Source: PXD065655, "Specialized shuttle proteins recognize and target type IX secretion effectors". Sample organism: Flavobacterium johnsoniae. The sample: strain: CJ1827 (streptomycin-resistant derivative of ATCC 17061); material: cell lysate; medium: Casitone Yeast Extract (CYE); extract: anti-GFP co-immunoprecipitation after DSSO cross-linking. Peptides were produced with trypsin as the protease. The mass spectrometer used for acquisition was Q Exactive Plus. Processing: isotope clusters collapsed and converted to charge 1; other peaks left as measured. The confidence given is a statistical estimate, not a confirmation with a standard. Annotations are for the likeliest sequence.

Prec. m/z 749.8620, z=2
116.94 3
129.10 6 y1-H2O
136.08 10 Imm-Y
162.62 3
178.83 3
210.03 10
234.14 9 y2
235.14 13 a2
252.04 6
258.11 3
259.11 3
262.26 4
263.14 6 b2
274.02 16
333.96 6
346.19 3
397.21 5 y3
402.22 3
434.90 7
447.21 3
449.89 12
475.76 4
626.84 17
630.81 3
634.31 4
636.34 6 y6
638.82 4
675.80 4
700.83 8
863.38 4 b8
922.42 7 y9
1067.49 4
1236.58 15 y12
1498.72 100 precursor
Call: VYADKDGNPAAYSK
Certainty: strong, 90%
Other candidates: none found
Formula: C66H99N17O23; Calculated mass: 1497.7100 Da; Intensity explained: 58%; Bond coverage: 5 of 13; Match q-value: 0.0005; From protein: Dipeptidyl-peptidase (SAMN05444388_103407, A0A1M5LBB3); Order not fixed by the main ion series: V1-Y2, A3-K5, D6-N8, P9-A11, S13-K14